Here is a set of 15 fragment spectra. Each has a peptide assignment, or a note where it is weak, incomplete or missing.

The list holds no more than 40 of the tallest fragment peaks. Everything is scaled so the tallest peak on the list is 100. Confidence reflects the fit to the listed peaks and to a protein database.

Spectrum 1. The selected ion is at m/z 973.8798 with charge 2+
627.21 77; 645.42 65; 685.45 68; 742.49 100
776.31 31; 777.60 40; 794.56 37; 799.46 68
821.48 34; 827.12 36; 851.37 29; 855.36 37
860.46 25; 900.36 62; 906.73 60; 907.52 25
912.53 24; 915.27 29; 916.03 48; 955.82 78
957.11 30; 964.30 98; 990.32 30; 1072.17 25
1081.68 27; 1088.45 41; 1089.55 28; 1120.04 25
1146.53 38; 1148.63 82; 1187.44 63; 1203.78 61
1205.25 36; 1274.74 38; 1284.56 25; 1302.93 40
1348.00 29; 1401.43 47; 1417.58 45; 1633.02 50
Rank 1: LDPGYVTEDSAGPDGS[+79.9663]ASE
Probability: 60%
Close rivals: LDPGYVTEDSAGPDGSAS[+79.9663]E, probability 30%
The site of the modification is ambiguous.
Precursor neutral mass: 1945.745 Da
Interpreted peaks (best match):
* 645.42 = y6 or b6
* 742.49 = y7
* 799.46 = y8
* 1148.63 = b11
* 1284.56 = y13-H2O or b13-H2O
* 1302.93 = b13 or y13
* 1401.43 = y14
* 1417.58 = b14

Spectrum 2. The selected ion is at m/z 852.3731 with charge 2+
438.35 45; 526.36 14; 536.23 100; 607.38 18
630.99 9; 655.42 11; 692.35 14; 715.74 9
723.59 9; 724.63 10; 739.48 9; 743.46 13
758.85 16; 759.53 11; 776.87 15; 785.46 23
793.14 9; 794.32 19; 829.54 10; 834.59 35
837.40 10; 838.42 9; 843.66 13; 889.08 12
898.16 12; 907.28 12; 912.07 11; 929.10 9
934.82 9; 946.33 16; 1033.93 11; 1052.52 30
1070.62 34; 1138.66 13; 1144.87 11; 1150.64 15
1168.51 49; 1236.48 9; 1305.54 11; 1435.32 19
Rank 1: LAAVAS[+79.9663]SASASTAPS[+79.9663]PR
Probability: 35%
Close rivals: LAAVASS[+79.9663]ASASTAPS[+79.9663]PR, probability 30%; LAAVASSASAS[+79.9663]TAPS[+79.9663]PR, probability 15%
The site of the modification is ambiguous.
Precursor neutral mass: 1702.732 Da
Interpreted peaks (best match):
* 438.35 = y4-H3PO4
* 536.23 = y4
* 607.38 = y5
* 843.66 = precursor-H2O++
* 1070.62 = b13-H3PO4
* 1150.64 = b13-H2O
* 1168.51 = b13

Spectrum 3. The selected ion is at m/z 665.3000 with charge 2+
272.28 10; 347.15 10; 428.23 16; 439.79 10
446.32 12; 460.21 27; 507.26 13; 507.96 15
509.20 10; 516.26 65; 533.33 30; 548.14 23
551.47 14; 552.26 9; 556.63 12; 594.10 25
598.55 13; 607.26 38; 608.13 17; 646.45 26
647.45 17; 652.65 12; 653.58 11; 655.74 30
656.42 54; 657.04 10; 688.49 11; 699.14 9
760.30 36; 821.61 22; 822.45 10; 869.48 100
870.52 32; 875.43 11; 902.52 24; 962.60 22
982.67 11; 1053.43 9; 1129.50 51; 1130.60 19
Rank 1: SLS[+79.9663]SDNLSGELK
Probability: 90%
Close rivals: SLSS[+79.9663]DNLSGELK, probability 5%
The site of the modification is ambiguous.
Molecular formula: C51H89N14O25P
Mass error: -0.5 ppm
Precursor neutral mass: 1328.585 Da
Interpreted peaks (best match):
* 428.23 = y4-H2O
* 446.32 = y4
* 516.26 = y10-H3PO4++ or y5-NH3
* 533.33 = y5
* 646.45 = y6
* 656.42 = precursor-H2O++
* 760.30 = y7
* 875.43 = y8
* 962.60 = y9
* 1053.43 = b10-NH3
* 1129.50 = y10
* 1130.60 = y10 13C

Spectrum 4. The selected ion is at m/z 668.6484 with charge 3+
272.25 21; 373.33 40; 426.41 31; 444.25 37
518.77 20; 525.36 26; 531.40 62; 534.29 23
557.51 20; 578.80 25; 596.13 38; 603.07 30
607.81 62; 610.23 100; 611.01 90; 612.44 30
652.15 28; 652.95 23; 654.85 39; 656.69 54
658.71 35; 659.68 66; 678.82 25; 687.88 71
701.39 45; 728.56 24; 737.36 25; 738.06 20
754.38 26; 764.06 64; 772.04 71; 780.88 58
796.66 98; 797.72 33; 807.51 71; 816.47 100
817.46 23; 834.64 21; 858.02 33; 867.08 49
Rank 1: FAPGTHS[+79.9663]PGGAATAAVSATPR
Probability: 90%
Close rivals: FAPGT[+79.9663]HSPGGAATAAVSATPR, probability 5%
The site of the modification is ambiguous.
Molecular formula: C83H131N26O30P
Mass error: -1.4 ppm
Precursor neutral mass: 2002.923 Da
Interpreted peaks (best match):
* 272.25 = y2
* 373.33 = y3 or b4
* 444.25 = y4
* 531.40 = y5
* 596.13 = y19+++
* 652.15 = b14++
* 678.82 = b15-H2O++
* 687.88 = b15++
* 701.39 = y7
* 728.56 = b16-H2O++
* 737.36 = b16++
* 754.38 = y8-H2O
* 780.88 = b17++
* 816.47 = y17++ or b18++
* 867.08 = b19++

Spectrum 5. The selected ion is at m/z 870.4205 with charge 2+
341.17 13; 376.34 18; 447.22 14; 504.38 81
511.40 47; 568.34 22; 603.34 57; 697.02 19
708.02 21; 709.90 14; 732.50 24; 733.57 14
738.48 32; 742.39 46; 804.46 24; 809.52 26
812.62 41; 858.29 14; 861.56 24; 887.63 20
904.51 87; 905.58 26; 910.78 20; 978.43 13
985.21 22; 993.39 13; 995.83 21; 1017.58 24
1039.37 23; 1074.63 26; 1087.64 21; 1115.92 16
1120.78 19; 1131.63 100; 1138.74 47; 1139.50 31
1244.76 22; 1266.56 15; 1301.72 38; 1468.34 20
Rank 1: S[+79.9663]ASLGLGGLATEVGASGGR
Probability: 70%
Close rivals: SAS[+79.9663]LGLGGLATEVGASGGR, probability 25%
The site of the modification is ambiguous.
Precursor neutral mass: 1738.826 Da
Interpreted peaks (best match):
* 341.17 = b4-H3PO4
* 376.34 = y4
* 447.22 = y5
* 504.38 = y6
* 511.40 = b6-H3PO4
* 568.34 = b7-H3PO4
* 603.34 = y7
* 708.02 = y16++
* 732.50 = y8
* 733.57 = y8 13C
* 738.48 = b9-H3PO4
* 809.52 = b10-H3PO4
* 861.56 = precursor-H2O++
* 904.51 = y10
* 905.58 = y10 13C
* 1017.58 = y11
* 1074.63 = y12
* 1131.63 = y13
* 1138.74 = b13-H3PO4
* 1244.76 = y14
* 1301.72 = y15

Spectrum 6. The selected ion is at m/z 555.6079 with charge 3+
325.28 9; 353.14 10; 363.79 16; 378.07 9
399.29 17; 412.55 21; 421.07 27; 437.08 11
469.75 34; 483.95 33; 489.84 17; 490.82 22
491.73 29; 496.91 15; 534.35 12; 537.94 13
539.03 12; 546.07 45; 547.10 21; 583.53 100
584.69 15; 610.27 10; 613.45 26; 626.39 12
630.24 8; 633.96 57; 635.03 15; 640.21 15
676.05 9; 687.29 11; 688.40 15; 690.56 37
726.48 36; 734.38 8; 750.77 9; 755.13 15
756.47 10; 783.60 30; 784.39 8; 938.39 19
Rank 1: VGELTGQRPTS[+79.9663]AAAAR
Probability: 65%
Close rivals: VGELTGQRPT[+79.9663]SAAAAR, probability 35%
The site of the modification is ambiguous.
Precursor neutral mass: 1663.802 Da
Interpreted peaks (best match):
* 363.79 = y8-H3PO4++
* 399.29 = b4
* 469.75 = b9++
* 490.82 = y9++
* 534.35 = y11-H3PO4++
* 583.53 = y11++
* 626.39 = y6
* 630.24 = b12-H2O++
* 633.96 = y12++
* 690.56 = y13++
* 734.38 = y15-H3PO4++
* 755.13 = y14++
* 783.60 = y15++
* 938.39 = b9

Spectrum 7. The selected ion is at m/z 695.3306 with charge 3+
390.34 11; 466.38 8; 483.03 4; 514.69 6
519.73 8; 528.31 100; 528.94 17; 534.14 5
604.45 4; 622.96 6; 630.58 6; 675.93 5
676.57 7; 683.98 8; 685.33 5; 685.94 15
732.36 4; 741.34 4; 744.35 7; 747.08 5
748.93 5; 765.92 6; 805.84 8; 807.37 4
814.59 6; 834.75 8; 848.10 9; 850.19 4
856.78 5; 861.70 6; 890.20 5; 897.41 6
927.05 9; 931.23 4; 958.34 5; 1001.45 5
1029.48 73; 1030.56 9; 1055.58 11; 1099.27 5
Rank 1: SRGS[+79.9663]LDGYLPPVVASDASGR
Probability: 45%
Close rivals: S[+79.9663]RGSLDGYLPPVVASDASGR, probability 45%
The site of the modification is ambiguous.
Precursor neutral mass: 2082.970 Da
Interpreted peaks (best match):
* 390.34 = y4
* 466.38 = b9-H3PO4++
* 514.69 = b10-H3PO4++
* 519.73 = y11-H2O++ or y11-NH3++
* 528.31 = y11++
* 685.94 = y14-H2O++
* 741.34 = b15-H3PO4++
* 744.35 = y8-H2O
* 747.08 = b14++
* 834.75 = b17-H3PO4++
* 848.10 = b16++
* 927.05 = b18++
* 1029.48 = b9
* 1030.56 = b9 13C
* 1055.58 = y11

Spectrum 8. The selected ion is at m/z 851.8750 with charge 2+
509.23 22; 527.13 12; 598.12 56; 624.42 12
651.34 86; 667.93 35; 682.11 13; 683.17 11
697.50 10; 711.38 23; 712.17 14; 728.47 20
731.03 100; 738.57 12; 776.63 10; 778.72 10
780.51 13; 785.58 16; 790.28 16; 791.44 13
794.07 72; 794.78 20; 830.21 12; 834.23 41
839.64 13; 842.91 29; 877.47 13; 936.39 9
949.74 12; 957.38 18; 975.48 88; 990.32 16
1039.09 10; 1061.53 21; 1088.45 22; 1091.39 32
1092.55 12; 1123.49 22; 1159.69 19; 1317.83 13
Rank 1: QAADSAALS[+79.9663]PSSSFAGR
Probability: 55%
Close rivals: QAADSAALSPS[+79.9663]SSFAGR, probability 25%; QAADSAALSPSSS[+79.9663]FAGR, probability 10%; QAADSAALSPSS[+79.9663]SFAGR, probability 10%
The site of the modification is ambiguous.
Precursor neutral mass: 1701.735 Da
Interpreted peaks (best match):
* 527.13 = b6-NH3
* 624.42 = y6
* 667.93 = y14-H3PO4++
* 711.38 = y7
* 728.47 = b8
* 842.91 = precursor-H2O++
* 877.47 = y9-H3PO4 or b9-H2O
* 957.38 = y9-H2O
* 975.48 = y9
* 1061.53 = y11-H3PO4 or b11-H2O
* 1088.45 = y10
* 1159.69 = y11
* 1317.83 = y13

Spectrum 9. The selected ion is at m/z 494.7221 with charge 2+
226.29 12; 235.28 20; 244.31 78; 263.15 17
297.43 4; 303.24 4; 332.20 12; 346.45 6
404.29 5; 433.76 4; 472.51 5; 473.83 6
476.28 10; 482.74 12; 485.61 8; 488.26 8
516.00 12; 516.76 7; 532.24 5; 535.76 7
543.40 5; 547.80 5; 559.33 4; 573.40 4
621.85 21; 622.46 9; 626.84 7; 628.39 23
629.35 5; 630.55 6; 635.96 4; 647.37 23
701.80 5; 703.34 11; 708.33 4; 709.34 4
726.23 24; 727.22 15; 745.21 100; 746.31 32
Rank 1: YVS[+79.9663]ISDPK
Probability: 95%
Close rivals: YVSIS[+79.9663]DPK, probability 5%
The site of the modification is ambiguous.
Molecular formula: C41H66N9O17P
Mass error: -1.8 ppm
Precursor neutral mass: 987.430 Da
Interpreted peaks (best match):
* 226.29 = y2-H2O
* 235.28 = a2
* 244.31 = y2
* 263.15 = b2
* 332.20 = b3-H3PO4
* 532.24 = b5-H3PO4
* 543.40 = b4
* 559.33 = y5
* 628.39 = y6-H3PO4
* 629.35 = y6-H3PO4 13C
* 647.37 = b6-H3PO4
* 708.33 = y6-H2O
* 726.23 = y6
* 727.22 = y6 13C
* 745.21 = b6
* 746.31 = b6 13C

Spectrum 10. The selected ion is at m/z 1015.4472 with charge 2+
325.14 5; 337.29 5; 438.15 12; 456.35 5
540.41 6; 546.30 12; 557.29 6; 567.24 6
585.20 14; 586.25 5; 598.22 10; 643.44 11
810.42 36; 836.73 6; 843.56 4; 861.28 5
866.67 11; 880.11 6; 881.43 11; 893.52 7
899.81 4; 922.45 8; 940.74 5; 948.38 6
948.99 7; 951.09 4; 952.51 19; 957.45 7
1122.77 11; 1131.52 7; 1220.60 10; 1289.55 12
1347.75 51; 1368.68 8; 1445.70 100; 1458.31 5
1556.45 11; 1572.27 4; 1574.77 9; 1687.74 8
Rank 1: EAAALEPQS[+79.9663]TAAS[+79.9663]PSGGVVK
Probability: 90%
Molecular formula: C79H134N22O36P2
Mass error: -0.4 ppm
Precursor neutral mass: 2028.880 Da
Interpreted peaks:
* 325.14 = b4-H2O
* 438.15 = b5-H2O
* 456.35 = b5
* 546.30 = y6
* 557.29 = a6
* 567.24 = b6-H2O
* 585.20 = b6
* 586.25 = b6 13C
* 643.44 = y7
* 810.42 = y8 or b8
* 866.67 = y18-H3PO4++
* 880.11 = y17++
* 881.43 = y9
* 951.09 = y19++
* 952.51 = y10
* 1131.52 = b11-H2O
* 1220.60 = b12 or y12
* 1289.55 = b13-H3PO4
* 1347.75 = y14-H3PO4
* 1445.70 = y14
* 1574.77 = y15
* 1687.74 = y16

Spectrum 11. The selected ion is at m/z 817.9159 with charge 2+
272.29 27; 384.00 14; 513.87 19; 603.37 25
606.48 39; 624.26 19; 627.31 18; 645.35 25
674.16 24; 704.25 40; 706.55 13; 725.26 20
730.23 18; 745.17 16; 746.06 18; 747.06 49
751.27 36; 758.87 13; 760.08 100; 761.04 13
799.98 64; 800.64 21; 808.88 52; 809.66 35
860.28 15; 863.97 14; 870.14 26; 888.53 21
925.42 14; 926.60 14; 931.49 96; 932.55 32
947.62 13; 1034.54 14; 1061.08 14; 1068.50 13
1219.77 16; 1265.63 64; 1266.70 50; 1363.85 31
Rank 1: LGITTSTTRPPAS[+79.9663]PR
Probability: 90%
Molecular formula: C66H116N21O25P
Mass error: -1.0 ppm
Precursor neutral mass: 1633.817 Da
Interpreted peaks:
* 272.29 = y2
* 606.48 = y6-H3PO4
* 627.31 = y12-H3PO4++
* 674.16 = b7
* 704.25 = y6
* 808.88 = precursor-H2O++
* 860.28 = y7
* 931.49 = b9
* 932.55 = b9 13C
* 1265.63 = b13-H3PO4
* 1266.70 = b13-H3PO4 13C
* 1363.85 = b13

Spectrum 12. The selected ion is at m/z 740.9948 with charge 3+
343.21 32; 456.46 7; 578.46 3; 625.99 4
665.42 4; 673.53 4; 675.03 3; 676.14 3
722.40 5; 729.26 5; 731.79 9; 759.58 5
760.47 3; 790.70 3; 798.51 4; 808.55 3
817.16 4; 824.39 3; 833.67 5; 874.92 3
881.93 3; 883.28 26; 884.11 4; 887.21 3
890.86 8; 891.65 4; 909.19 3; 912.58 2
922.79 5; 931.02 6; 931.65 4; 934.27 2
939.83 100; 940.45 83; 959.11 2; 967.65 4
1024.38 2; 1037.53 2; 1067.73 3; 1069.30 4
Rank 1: T[+79.9663]NTQTSNT[+79.9663]GGGLGLGM[+15.9949]VLPAR
Probability: 15%
Close rivals: TNTQTS[+79.9663]NT[+79.9663]GGGLGLGM[+15.9949]VLPAR, probability 15%; TNT[+79.9663]QTSNT[+79.9663]GGGLGLGM[+15.9949]VLPAR, probability 10%; TNTQT[+79.9663]SNT[+79.9663]GGGLGLGM[+15.9949]VLPAR, probability 10%
The site of the modification is ambiguous.
Precursor neutral mass: 2219.963 Da
Interpreted peaks (best match):
* 343.21 = y3
* 456.46 = y4
* 729.26 = b7-H3PO4
* 731.79 = b14++
* 759.58 = y7
* 798.51 = y16++
* 883.28 = b17++
* 890.86 = b18-H3PO4++
* 912.58 = y9-NH3
* 939.83 = b18++ or b19-H3PO4++

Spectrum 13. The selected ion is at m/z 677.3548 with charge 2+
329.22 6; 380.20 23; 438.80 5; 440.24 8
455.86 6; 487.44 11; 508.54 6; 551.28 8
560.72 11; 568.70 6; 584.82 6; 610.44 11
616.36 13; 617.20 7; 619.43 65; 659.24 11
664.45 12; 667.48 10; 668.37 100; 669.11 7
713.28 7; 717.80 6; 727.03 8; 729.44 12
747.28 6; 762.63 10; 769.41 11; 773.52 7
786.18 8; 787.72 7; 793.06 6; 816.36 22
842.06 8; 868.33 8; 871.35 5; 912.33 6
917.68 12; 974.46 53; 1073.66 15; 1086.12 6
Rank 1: S[+79.9663]IVGTSLEVIQK
Probability: 99%
Molecular formula: C56H101N14O22P
Mass error: -0.1 ppm
Precursor neutral mass: 1352.695 Da
Interpreted peaks:
* 380.20 = b3
* 440.24 = b5-H3PO4
* 487.44 = y4
* 616.36 = y5
* 617.20 = y5 13C
* 668.37 = precursor-H2O++
* 729.44 = y6
* 769.41 = b8-H3PO4
* 816.36 = y7
* 868.33 = b9-H3PO4
* 917.68 = y8
* 974.46 = y9
* 1073.66 = y10

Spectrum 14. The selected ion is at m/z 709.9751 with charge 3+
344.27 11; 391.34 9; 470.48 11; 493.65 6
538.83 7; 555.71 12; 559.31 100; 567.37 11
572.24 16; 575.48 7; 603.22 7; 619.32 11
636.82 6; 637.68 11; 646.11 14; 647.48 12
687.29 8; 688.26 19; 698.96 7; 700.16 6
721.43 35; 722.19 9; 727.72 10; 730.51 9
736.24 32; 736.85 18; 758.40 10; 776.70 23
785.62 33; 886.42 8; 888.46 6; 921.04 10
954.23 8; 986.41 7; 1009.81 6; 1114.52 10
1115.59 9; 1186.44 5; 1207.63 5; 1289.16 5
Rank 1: LTS[+79.9663]M[+15.9949]GSGQQQQQAQPATDR
Probability: 50%
Close rivals: LT[+79.9663]SM[+15.9949]GSGQQQQQAQPATDR, probability 25%; LTSM[+15.9949]GS[+79.9663]GQQQQQAQPATDR, probability 25%
The site of the modification is ambiguous.
Precursor neutral mass: 2126.903 Da
Interpreted peaks (best match):
* 344.27 = y6++
* 391.34 = y3
* 493.65 = b9++
* 559.31 = y5
* 572.24 = y10++
* 575.48 = b6-H3PO4
* 636.82 = b12-H3PO4++
* 687.29 = y6
* 721.43 = b13++
* 730.51 = b7
* 736.24 = b14-H3PO4++
* 758.40 = y7
* 776.70 = b14-H2O++
* 785.62 = b14++
* 886.42 = y8
* 888.46 = b9-H3PO4
* 986.41 = b9
* 1114.52 = b10
* 1115.59 = b10 13C

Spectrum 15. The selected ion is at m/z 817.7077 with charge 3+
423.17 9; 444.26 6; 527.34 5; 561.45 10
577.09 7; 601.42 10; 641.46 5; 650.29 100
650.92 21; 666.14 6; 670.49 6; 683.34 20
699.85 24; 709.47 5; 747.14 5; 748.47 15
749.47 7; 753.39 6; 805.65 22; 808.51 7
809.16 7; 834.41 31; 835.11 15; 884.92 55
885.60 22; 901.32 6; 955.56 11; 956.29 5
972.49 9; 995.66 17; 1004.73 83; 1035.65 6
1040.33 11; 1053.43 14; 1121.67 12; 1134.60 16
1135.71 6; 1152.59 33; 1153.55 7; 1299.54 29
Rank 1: LTSAAPAATPTAVPDDAS[+79.9663]PDVTM[+15.9949]R
Probability: 85%
Molecular formula: C99H164N27O41PS
Mass error: -1.0 ppm
Precursor neutral mass: 2450.101 Da
Interpreted peaks:
* 423.17 = y3
* 444.26 = b5
* 527.34 = b12++
* 601.42 = y11-H3PO4++
* 650.29 = y11++
* 650.92 = y12-H3PO4++
* 683.34 = b8
* 699.85 = y12++
* 834.41 = y15++
* 884.92 = y16++
* 901.32 = y7
* 955.56 = y19-H3PO4++
* 972.49 = y8
* 1004.73 = y19++
* 1040.33 = y20++
* 1053.43 = b12
* 1134.60 = b13-H2O
* 1135.71 = b13-H2O 13C
* 1152.59 = b13
* 1153.55 = b13 13C
* 1299.54 = y11

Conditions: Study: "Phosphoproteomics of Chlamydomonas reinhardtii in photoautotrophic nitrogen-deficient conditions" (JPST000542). The study asks which phosphorylation events depend on the kinase TAR1 in Chlamydomonas reinhardtii under photoautotrophic nitrogen-deficient conditions with air containing 5% CO2. Wild type, the tar1-1 mutant and a third line (C1, probably a complemented line) were sampled at 0, 0.5 and 6 h, with four replicates each, for phosphoproteomics. Peptides were produced with trypsin as the protease. The data come from LTQ Orbitrap. Low-resolution MS/MS; allow 0.5 m/z on fragment masses.